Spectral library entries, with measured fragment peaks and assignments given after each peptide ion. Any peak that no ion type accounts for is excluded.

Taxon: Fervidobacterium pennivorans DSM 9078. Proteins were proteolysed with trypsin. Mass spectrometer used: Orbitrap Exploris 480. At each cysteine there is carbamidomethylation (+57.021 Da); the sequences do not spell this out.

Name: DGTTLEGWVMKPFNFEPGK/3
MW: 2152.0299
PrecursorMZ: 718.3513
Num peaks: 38
120.081 23 immonium F
129.102 87 y1-H2O
130.086 11 y1-NH3
145.060 10 a2
147.113 22 y1
159.091 44 immonium W
173.056 15 b2
186.124 5 y2-H2O
187.107 5 y2-NH3
204.134 19 y2
246.109 7 a3
256.093 19 b3-H2O
274.102 13 b3
283.177 9 y3-H2O
301.187 100 y3
343.177 12 int. GWV
357.138 30 b4-H2O
359.171 7 int. PFN
412.218 6 y4-H2O
430.230 5 y4
470.224 8 b5-H2O
472.221 7 int. EGWV
532.280 7 y9^2
647.332 6 y11^2
691.345 7 y6
740.366 5 y12^2
768.885 14 y13^2
769.388 16 y13^2+i
824.391 5 y14-H2O^2
833.404 14 y14^2
838.412 7 y7
889.954 9 y15^2
890.453 11 y15^2+i
935.461 69 y8
940.484 7 y16^2
1063.557 14 y9
1194.595 20 y10
1293.672 11 y11
Confidence in the match: confident, 99%

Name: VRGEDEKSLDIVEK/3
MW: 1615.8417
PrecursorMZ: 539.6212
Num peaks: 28
120.081 8 b2-NH3^2
129.102 100 y1-H2O
130.086 21 y1-NH3
147.113 38 y1
239.150 3 b2-NH3
256.177 1 b2
258.144 15 y2-H2O
276.155 13 y2
316.152 3 int. SLD
342.203 2 int. LDI
375.224 11 y3
451.222 4 b8^2
488.309 5 y4
498.758 1 b9-H2O^2
507.762 2 b9^2
521.795 3 y9-H2O^2
530.798 3 y9^2
556.268 1 b10-H2O^2
557.267 28 b5
565.278 7 b10^2
603.335 6 y5
621.817 3 b11^2
658.313 5 a6
686.310 12 b6
716.418 5 y6
786.414 2 a7
814.405 5 b7
1129.538 2 b10
Confidence in the match: confident, 99%

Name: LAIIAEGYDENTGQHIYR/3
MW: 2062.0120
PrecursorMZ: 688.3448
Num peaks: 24
136.075 100 immonium Y
157.133 24 a2
175.119 31 y1
185.128 47 b2
298.213 28 b3
338.181 17 y2
369.250 4 int. AIIA
451.263 5 y3
550.764 5 y9-NH3^2
588.323 13 y4
616.789 4 y10^2
726.829 13 y12^2
773.399 19 y6
782.337 8 y13-H2O^2
791.348 8 y13^2
818.361 6 y14-NH3^2
826.868 14 y14^2
827.368 16 y14^2+i
874.449 17 y7
988.490 14 y8
1117.535 9 y9
1232.562 20 y10
1395.644 6 y11
1452.650 11 y12
Confidence in the match: confident, 99%

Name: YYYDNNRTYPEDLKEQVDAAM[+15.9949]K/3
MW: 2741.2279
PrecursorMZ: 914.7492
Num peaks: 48
129.102 62 y1-H2O
130.086 9 y1-NH3
136.076 100 immonium Y
147.113 17 y1
230.149 8 y2-CH4SO
294.147 16 y2
299.139 73 a2
327.133 23 b2
342.126 13 int. PED
365.183 8 y3
372.223 10 y4-CH4SO
436.223 15 y4
455.209 4 int. PEDL
486.255 7 int. EDLK
487.250 8 y5-CH4SO
518.258 7 y9^2
542.802 4 y10-CH4SO^2
551.246 7 y5
574.800 10 y10^2
586.320 5 y6-CH4SO
650.312 7 y6
714.373 10 y7-CH4SO
745.360 9 y13^2
778.373 7 y7
843.420 23 y8-CH4SO
889.408 5 y8-H2O
907.421 23 y8
909.413 10 b14-H2O^2
971.510 9 y9-CH4SO
973.932 4 b15-H2O^2
974.419 5 b15-NH3^2
982.931 5 b15^2
983.440 7 b15^2+i
989.410 4 b7
1035.514 7 y9
1046.967 5 b16^2
1062.460 5 a8
1084.591 4 y10-CH4SO
1090.452 11 b8
1095.018 8 y19-CH4SO^2
1127.026 5 y19^2
1176.558 17 y20-CH4SO^2
1208.542 12 y20^2
1253.521 31 b9
1425.713 4 y13-CH4SO
1479.605 7 b11
1594.648 27 b12
1707.723 9 b13
Confidence in the match: confident, 99%